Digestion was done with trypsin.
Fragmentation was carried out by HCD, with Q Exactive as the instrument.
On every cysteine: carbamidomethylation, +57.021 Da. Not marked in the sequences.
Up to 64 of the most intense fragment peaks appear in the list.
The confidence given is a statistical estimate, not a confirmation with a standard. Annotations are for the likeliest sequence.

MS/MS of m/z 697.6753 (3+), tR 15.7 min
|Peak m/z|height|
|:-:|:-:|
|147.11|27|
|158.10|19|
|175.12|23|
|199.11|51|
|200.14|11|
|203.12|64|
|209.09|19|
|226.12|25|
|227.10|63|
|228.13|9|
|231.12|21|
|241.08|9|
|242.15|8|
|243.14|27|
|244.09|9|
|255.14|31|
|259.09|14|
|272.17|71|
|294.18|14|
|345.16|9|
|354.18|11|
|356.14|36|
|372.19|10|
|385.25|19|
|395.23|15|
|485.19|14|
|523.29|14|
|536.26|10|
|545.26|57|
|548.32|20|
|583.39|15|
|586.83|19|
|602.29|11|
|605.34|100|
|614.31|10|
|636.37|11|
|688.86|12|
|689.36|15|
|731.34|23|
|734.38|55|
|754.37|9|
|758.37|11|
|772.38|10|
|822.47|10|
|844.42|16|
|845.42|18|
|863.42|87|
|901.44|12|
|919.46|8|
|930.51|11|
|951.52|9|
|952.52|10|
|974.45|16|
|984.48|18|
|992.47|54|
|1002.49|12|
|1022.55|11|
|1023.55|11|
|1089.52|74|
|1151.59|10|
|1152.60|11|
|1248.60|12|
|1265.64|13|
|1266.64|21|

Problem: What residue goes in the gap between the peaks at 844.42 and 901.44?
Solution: Subtraction gives 57.02, which matches the residue mass of glycine (G) (57.02).

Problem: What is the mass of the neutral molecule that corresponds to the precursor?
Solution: Neutral mass = 3 × (m/z − 1.00728) = 2090.004 Da.

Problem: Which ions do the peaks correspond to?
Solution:
  175.12 y1
  272.17 y2
  385.25 y3
  548.32 y4
  605.34 y5
  734.38 y6
  863.42 y7
  992.47 y8
  1089.52 y9
  545.26 y9^2
  231.12 b2
  345.16 b3
  602.29 b5
  731.34 b6
  844.42 b7
  901.44 b8
  1002.49 b9
  255.14 y2-17
  845.42 y7-18
  974.45 y8-18
  536.26 y9-18^2
  984.48 b9-18
  203.12 a2
  199.11 int(TP)
  209.09 int(PE-18)
  227.10 int(PE)
  241.08 int(EE-18)
  243.14 int(NK)
  259.09 int(EE)
  354.18 int(NKE-18)
  356.14 int(PEE)
  372.19 int(NKE)
  485.19 int(PEEE)

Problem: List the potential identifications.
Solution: MVNKEEIGTPEEEGYIPR (confidence 0.99)